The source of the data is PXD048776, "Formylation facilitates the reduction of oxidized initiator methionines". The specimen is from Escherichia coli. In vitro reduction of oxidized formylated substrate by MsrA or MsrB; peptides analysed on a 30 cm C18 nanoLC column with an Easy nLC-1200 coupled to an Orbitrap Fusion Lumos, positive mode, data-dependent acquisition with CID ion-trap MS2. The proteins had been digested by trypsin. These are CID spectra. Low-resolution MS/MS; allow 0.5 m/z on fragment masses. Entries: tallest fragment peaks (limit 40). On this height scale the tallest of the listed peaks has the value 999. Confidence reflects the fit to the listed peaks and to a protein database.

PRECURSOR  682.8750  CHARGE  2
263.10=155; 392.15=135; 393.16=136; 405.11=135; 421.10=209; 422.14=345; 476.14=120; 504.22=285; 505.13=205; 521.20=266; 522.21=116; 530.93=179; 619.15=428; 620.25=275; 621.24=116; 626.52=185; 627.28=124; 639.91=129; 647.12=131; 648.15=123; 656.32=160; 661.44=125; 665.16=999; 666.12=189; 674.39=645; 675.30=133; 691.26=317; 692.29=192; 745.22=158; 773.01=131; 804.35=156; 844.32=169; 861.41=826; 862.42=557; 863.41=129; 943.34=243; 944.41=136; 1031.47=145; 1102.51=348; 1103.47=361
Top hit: VM[Dioxidation]AGLGIAVVSTSK, 0.90
Modified residues: dioxidation on M2 | Explained intensity: 51% | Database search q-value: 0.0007
Peak annotations: y4 at 422.14, y5 at 521.20, y6 at 620.25, y7 at 691.26, y8 at 804.35, y9 at 861.41, y11 at 1031.47, y12 at 1102.51, b2 at 263.10, b5 at 504.22, b8 at 745.22, b9 at 844.32, b10 at 943.34, y4-NH3 at 405.11, b7-H2O at 656.32, a5 at 476.14, y5 iso1 at 522.21, y6 iso1 at 621.24, y9 iso1 at 862.42, b10 iso1 at 944.41